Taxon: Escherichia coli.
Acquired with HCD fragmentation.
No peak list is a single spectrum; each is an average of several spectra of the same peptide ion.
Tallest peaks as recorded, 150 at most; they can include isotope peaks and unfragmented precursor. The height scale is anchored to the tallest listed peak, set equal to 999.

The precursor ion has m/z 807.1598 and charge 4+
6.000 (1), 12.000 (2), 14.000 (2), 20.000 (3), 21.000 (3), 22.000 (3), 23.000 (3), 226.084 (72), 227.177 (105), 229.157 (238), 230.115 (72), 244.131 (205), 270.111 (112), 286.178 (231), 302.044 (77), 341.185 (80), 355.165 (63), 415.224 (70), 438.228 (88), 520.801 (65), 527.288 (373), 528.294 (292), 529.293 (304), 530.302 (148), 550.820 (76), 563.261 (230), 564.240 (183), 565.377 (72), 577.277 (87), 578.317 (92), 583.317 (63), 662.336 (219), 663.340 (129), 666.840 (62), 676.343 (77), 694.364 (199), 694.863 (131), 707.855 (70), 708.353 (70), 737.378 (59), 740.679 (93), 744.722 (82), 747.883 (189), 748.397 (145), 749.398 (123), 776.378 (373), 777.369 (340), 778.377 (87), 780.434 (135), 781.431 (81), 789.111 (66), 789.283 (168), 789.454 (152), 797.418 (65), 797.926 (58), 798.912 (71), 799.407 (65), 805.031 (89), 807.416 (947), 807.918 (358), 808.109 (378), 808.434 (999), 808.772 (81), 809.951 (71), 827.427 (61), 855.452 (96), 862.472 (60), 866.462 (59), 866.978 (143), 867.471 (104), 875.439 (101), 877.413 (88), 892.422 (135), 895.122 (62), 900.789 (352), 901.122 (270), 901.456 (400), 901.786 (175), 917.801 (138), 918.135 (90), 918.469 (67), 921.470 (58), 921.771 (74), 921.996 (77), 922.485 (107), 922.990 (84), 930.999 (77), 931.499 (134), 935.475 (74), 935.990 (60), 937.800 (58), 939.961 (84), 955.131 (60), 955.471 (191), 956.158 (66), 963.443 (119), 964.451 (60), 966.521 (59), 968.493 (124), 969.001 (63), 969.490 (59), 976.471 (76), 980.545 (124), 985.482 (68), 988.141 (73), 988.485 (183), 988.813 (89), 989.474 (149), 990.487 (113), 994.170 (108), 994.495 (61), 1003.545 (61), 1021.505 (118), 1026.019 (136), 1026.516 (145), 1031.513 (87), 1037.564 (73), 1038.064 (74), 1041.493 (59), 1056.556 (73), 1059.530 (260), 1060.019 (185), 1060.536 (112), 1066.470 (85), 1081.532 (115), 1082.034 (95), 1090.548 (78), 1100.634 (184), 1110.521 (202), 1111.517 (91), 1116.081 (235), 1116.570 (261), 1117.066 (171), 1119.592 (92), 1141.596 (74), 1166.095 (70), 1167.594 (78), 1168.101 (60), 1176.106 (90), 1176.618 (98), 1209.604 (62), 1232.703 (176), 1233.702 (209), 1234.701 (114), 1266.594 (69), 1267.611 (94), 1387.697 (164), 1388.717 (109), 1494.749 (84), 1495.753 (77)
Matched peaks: y7 780.434, y11 1232.703, y16^2 866.978, y16^3 578.317, y17^2 930.999, y18^2 980.545, y19^2 1037.564, y21^2 1176.106, y23^3 855.452, y26^3 966.521, b5 563.261, b6 662.336, b7 776.378, b8 875.439, b8^2 438.228, b9 989.474, b11 1266.594, y17-H2O^2 921.996, y17-NH3^2 922.485, y21-NH3^2 1167.594, b18-H2O^2 988.485, b6 iso1 663.340, b7 iso1 777.369, b7 iso2 778.377, y7 iso1 781.431, y16^2 iso1 867.471, y17-NH3^2 iso1 922.990, y17^2 iso1 931.499, b9 iso1 990.487, y19^2 iso1 1038.064, y21-NH3^2 iso1 1168.101, y21^2 iso1 1176.618, y11 iso1 1233.702, y11 iso2 1234.701, b11 iso1 1267.611
Candidate: RGDYAVNVNYNVQN[Deamidated]AGEKPLEISTFGQLK
Assignment confidence: fairly confident
Formula: C142H221N39O47
Share of listed intensity explained: 23%
Bonds covered: 12 of 28
Residues whose order the peaks leave open: R1-D3, Y4-A5, N14-K18, P19-I22, S23-K29